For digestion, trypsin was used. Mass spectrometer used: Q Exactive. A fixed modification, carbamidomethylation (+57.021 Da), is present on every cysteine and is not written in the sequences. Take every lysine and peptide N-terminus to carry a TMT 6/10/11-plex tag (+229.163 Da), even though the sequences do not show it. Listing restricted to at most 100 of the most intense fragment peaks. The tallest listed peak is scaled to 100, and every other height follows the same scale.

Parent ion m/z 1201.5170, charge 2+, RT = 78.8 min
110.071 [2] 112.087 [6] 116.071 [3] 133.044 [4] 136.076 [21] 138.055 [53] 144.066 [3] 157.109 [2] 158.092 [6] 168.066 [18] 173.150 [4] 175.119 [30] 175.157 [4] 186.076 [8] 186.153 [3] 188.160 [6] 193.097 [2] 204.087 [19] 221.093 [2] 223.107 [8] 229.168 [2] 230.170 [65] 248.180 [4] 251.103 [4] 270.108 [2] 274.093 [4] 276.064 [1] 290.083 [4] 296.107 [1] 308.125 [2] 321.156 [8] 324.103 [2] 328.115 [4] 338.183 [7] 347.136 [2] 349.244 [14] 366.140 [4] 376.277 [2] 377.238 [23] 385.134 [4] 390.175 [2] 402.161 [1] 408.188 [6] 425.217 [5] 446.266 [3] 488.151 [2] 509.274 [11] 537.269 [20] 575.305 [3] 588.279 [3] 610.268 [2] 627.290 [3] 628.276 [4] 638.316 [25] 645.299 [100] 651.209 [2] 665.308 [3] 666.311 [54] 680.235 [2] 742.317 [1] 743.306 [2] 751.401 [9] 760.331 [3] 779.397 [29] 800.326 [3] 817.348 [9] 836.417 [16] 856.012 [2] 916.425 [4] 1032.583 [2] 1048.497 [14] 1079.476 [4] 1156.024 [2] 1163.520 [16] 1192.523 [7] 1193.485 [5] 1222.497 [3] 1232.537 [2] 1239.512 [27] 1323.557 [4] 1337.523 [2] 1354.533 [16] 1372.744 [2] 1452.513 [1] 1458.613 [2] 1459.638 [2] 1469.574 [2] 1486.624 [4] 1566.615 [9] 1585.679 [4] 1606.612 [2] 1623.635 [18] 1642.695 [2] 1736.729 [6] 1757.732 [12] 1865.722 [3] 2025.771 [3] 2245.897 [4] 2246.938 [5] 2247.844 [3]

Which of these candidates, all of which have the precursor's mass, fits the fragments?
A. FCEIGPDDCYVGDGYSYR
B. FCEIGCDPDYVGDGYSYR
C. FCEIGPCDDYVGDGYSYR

A (FCEIGPDDCYVGDGYSYR).

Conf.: confident
Matched peaks:
| m/z | ion |
|---|---|
| 112.087 | imm R-17 |
| 133.044 | imm C(cam) |
| 136.076 | imm Y |
| 157.109 | y1-18 |
| 158.092 | y1-17 |
| 175.119 | y1 |
| 193.097 | int(GY-28) |
| 221.093 | int(GY) |
| 223.107 | int(YS-28) |
| 230.170 | cleaved tag |
| 251.103 | int(YS) |
| 270.108 | int(GPD) |
| 276.064 | int(DC) |
| 290.083 | int(CE) |
| 296.107 | int(CY-28) |
| 308.125 | int(GYS) |
| 321.156 | y2-17 |
| 324.103 | int(CY) |
| 328.115 | int(PDD) |
| 338.183 | y2 |
| 349.244 | a1 |
| 377.238 | b1 |
| 385.134 | int(GPDD) |
| 408.188 | y3-17 |
| 425.217 | y3 |
| 509.274 | a2 |
| 537.269 | b2 |
| 588.279 | y4 |
| 627.290 | y5-18 |
| 628.276 | y5-17 |
| 638.316 | a3 |
| 645.299 | y5 |
| 651.209 | int(PDDCY) |
| 666.311 | b3 |
| 742.317 | y6-18 |
| 743.306 | y6-17 |
| 751.401 | a4 |
| 760.331 | y6 |
| 779.397 | b4 |
| 800.326 | y7-17 |
| 817.348 | y7 |
| 836.417 | b5 |
| 916.425 | y8 |
| 1048.497 | b7 |
| 1079.476 | y9 |
| 1163.520 | b8 |
| 1192.523 | prec-18^2 |
| 1222.497 | y10-17 |
| 1239.512 | y10 |
| 1323.557 | b9 |
| 1337.523 | y11-17 |
| 1354.533 | y11 |
| 1458.613 | a10 |
| 1469.574 | y12 |
| 1486.624 | b10 |
| 1566.615 | y13 |
| 1585.679 | b11 |
| 1606.612 | y14-17 |
| 1623.635 | y14 |
| 1642.695 | b12 |
| 1736.729 | y15 |
| 1757.732 | b13 |
| 2025.771 | y17 |